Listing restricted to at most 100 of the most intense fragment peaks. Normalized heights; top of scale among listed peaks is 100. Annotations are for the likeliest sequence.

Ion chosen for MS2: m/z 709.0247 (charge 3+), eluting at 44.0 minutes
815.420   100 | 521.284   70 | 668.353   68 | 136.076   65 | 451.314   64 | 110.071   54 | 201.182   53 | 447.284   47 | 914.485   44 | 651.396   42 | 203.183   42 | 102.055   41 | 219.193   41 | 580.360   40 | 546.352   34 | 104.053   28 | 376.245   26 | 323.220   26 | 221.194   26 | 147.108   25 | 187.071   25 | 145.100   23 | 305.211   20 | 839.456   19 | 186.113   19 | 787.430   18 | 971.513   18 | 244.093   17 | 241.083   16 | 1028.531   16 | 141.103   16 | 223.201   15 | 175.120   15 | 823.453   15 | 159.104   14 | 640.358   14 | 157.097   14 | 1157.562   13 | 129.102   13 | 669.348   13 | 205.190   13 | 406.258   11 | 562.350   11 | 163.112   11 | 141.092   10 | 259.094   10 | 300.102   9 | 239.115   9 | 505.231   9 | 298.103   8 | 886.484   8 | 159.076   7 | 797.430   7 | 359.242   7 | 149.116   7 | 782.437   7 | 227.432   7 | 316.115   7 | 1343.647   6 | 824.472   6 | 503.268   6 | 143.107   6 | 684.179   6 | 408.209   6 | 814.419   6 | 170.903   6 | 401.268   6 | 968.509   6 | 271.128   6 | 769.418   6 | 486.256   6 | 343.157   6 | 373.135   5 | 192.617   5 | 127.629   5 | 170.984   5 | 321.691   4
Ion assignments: 451.31 -> y1 +K[iTRAQ8plex] | 580.36 -> y2 +E | 651.40 -> y3 +A | 782.44 -> y4 +M | 839.46 -> y5 +G | 968.51 -> y6 +E | 406.26 -> b1 +[iTRAQ8plex]-T | 521.28 -> b2 +D | 668.35 -> b3 +F | 815.42 -> b4 +F | 914.49 -> b5 +V | 971.51 -> b6 +G | 1028.53 -> b7 +G | 1157.56 -> b8 +E | 1343.65 -> b10 +EG | 562.35 -> y2-H2O | 503.27 -> b2-H2O | 640.36 -> a3 | 787.43 -> a4 | 244.09 -> GGE internal | 298.10 -> GEE-H2O internal | 316.12 -> GEE internal | 343.16 -> VGGE internal | 373.14 -> GGEE internal | 102.06 -> immonium E | 104.05 -> immonium M | 305.21 -> whole tag
Match: [iTRAQ8plex]-TDFFVGGEEGMAEK[iTRAQ8plex] (prob. 0.99)
Cleavages seen: 13 of 13
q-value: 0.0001
Precursor neutral mass: 2124.052 Da
Stretches of unproven order: none

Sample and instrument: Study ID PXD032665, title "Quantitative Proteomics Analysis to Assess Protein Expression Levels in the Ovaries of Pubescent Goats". The sample analysed here came from Capra hircus. Sample conditions: strain: Anhui white goat; material: ovary; itraq mix: prepubertal and pubertal ovaries. Protein cleavage by trypsin. The mass spectrometer was Q Exactive HF.